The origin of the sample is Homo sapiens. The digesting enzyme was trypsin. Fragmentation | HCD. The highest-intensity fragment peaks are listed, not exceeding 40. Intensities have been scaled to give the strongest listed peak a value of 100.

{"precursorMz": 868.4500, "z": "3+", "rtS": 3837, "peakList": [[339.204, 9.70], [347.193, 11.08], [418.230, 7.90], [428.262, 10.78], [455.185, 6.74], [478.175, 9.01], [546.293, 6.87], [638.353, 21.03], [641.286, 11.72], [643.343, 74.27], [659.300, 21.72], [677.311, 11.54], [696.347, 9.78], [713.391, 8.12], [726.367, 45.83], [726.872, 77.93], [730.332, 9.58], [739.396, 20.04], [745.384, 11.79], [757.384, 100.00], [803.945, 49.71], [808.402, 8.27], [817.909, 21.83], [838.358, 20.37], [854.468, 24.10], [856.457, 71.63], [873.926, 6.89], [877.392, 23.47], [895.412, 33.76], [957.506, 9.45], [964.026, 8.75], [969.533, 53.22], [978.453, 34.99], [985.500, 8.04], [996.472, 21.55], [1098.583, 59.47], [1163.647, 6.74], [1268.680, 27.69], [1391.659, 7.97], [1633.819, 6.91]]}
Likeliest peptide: SSGTASSVAFTPLQGLEIVNPQAAEK at M+1
Reliability: good
Runners-up: none
Intensity explained: 69% | Source protein: U4/U6 small nuclear ribonucleoprotein Prp31 (PRPF31, Q8WWY3) | Location: 445-470 | Residues the ladder does not order: S1-V8, A9-F10, P12-Q14, G15-L16, A24-K26
Identified fragments:
ion	m/z
PLQ internal	339.204
y3+	347.193
y4+	418.230
y5+	546.293
PLQGLE internal	638.353
y6+	643.343
b8-H2O+	659.300
b8+	677.311
b9-H2O+	730.332
y7+	757.384
y15++	803.945
y16++	854.468
y8+	856.457
b10-H2O+	877.392
b10+	895.412
y9+	969.533
b11-H2O+	978.453
b11+	996.472
y10+	1098.583
y12+	1268.680
b17+	1633.819